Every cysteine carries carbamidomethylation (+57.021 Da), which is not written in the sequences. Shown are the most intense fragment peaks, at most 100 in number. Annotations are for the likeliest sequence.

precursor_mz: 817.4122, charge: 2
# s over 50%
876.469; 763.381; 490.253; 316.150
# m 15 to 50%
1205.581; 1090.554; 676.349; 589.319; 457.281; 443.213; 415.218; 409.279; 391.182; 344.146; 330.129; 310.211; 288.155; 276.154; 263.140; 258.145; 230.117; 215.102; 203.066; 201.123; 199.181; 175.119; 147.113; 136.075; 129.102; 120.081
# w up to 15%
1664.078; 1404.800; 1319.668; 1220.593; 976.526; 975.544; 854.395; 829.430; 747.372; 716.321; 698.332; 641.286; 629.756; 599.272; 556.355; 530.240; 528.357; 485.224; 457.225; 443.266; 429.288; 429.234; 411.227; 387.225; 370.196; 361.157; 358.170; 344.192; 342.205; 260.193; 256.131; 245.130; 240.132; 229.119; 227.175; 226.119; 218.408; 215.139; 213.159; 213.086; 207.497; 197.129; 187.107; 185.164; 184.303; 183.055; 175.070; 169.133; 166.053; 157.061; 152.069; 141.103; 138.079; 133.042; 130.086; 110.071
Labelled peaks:
* 147.113 = y1
* 276.154 = y2
* 391.182 = y3
* 490.253 = y4
* 589.319 = y5
* 676.349 = y6
* 763.381 = y7
* 876.469 = y8
* 975.544 = y9
* 1090.554 = y10
* 1205.581 = y11
* 203.066 = b2
* 316.150 = b3
* 429.234 = b4
* 129.102 = y1-H2O
* 130.086 = y1-NH3
* 258.145 = y2-H2O
* 411.227 = b4-H2O
* 641.286 = b6-H2O
* 175.070 = a2
* 288.155 = a3
* 185.164 = int. VI-CO
* 187.107 = int. SV
* 199.181 = int. IL-CO
* 201.123 = int. IS
* 213.159 = int. VI
* 215.102 = int. DV
* 227.175 = int. IL
* 229.119 = int. DI
* 330.129 = int. DDV
* 342.205 = int. DIL
* 344.146 = int. LDD
* 387.225 = int. VISS
* 415.218 = int. DVIS
* 443.213 = int. LDDV
* 457.225 = int. DILD
What it could be:
#1 SDILDDVISSVVDEK, probability 99%
Elemental formula: C69H116N16O29
Calculated monoisotopic mass: 1632.8094 Da
Intensity explained: 68%
Backbone bonds with an ion: 13 of 14
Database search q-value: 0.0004
Order taken from the database: S1-D2

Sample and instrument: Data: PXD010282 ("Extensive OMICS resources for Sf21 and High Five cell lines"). Species in the dataset: Spodoptera frugiperda and Trichoplusia ni. Sample details: strain: Sf21; material: cells; extract: tryptic peptides, high pH reversed-phase prefractionated; method: MaxQuant Andromeda peak list, HCD FTMS. The proteins underwent trypsin digestion. Multiply charged fragments may be listed at their singly charged m/z, since the data were charge-deconvoluted.